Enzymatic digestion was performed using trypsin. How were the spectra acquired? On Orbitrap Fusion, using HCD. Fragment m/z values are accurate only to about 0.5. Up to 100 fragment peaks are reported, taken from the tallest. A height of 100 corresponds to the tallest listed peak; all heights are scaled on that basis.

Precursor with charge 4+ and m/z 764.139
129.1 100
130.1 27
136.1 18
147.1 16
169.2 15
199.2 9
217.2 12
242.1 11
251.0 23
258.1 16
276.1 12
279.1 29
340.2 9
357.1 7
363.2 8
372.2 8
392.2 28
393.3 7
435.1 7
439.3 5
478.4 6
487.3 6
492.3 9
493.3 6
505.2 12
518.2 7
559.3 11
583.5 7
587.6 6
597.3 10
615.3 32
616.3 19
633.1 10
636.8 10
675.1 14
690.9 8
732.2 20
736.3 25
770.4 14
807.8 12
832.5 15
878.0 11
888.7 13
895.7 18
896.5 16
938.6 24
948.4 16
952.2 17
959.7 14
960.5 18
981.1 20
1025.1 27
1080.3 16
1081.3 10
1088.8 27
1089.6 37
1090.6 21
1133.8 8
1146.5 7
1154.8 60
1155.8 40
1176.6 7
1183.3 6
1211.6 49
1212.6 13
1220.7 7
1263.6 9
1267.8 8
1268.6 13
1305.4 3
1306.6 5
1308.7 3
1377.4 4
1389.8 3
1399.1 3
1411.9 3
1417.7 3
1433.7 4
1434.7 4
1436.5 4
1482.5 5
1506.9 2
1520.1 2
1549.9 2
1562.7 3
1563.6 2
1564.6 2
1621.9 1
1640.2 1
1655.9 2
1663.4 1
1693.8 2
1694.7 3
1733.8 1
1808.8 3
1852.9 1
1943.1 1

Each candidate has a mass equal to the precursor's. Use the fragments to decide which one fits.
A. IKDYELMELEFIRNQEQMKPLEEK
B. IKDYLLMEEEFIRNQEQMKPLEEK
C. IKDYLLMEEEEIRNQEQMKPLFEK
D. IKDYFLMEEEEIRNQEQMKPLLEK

Candidate B: IKDYLLMEEEFIRNQEQMKPLEEK.

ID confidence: 99%
Labelled peaks: [(129.1, "y1-18"), (136.1, "immonium Y"), (147.1, "y1"), (242.1, "b2"), (258.1, "y2-18"), (276.1, "y2"), (340.2, "b3-17"), (357.1, "b3"), (372.2, "y6^2"), (439.3, "b7^2"), (492.3, "a4"), (518.2, "y4"), (597.3, "y5-18 or y14^3"), (615.3, "y5"), (633.1, "b10^2"), (770.4, "y18^3"), (807.8, "y19^3 or b19-18^3"), (895.7, "y14^2"), (960.5, "y15^2"), (981.1, "y23^3"), (1080.3, "y17-18^2"), (1088.8, "y17^2"), (1154.8, "y18^2"), (1267.8, "y20^2"), (1268.6, "b20^2"), (1389.8, "b22^2"), (1411.9, "b11"), (1506.9, "b12-18")]